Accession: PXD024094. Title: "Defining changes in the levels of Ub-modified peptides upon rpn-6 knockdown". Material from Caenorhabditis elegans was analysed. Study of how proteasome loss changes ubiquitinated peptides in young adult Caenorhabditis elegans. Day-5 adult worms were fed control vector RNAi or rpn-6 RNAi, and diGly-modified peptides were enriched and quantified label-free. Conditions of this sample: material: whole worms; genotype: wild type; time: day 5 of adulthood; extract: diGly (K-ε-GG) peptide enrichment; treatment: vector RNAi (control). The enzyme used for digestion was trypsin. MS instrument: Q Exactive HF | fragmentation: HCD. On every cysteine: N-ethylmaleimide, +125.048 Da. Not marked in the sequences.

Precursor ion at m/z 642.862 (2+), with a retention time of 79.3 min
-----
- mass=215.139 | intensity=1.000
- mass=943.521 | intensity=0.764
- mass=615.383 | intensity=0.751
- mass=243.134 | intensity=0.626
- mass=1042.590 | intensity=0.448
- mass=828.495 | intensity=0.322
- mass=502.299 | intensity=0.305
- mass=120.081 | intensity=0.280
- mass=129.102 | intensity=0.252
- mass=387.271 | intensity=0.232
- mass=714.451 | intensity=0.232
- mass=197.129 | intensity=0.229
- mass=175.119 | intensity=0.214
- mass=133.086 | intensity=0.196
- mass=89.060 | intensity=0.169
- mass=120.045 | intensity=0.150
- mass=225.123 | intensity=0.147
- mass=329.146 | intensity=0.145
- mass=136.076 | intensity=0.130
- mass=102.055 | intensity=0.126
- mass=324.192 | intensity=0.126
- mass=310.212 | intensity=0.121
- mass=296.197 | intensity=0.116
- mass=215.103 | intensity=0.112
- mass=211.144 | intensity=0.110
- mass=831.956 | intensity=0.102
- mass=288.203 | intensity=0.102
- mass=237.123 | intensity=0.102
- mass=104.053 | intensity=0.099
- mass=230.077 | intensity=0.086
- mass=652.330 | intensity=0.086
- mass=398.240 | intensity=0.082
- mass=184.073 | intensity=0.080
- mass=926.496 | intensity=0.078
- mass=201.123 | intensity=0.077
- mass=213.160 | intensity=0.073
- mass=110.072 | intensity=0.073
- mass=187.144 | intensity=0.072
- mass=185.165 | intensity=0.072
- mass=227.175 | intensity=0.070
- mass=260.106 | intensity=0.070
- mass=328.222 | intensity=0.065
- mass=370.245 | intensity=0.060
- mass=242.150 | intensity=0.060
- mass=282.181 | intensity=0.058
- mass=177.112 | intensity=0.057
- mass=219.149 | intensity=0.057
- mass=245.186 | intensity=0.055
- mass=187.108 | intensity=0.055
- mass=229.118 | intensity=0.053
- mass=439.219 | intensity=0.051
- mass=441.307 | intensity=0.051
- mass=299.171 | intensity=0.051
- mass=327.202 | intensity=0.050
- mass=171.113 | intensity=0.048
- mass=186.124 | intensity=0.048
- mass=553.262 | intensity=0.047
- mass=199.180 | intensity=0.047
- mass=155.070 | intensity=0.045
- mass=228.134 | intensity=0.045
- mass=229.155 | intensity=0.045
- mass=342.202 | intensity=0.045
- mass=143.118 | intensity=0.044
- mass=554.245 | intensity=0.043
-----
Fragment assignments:
102.055	a1
175.119	y1
185.165	internal LV-CO
187.108	internal VD-CO
201.123	internal LD-CO
213.160	internal LV
215.103	internal VD
215.139	a2
225.123	b2-H2O
229.118	internal LD
230.077	internal DN
243.134	b2
288.203	y2
324.192	b3-H2O
327.202	internal NVL
329.146	internal VDN
342.202	b3
370.245	y3-NH3
387.271	y3
439.219	b4-H2O
502.299	y4
553.262	b5-H2O
554.245	b5-NH3
615.383	y5
652.330	b6-H2O
714.451	y6
828.495	y7
926.496	y8-NH3
943.521	y8
1042.590	y9
Interpretation: ELVDNVLDVIR 99%
Formula: C56H97N15O19
Calculated monoisotopic mass: 1283.7085 Da
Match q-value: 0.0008
Precursor neutral mass: 1283.709 Da
Peptide ends: one end was not made by the enzyme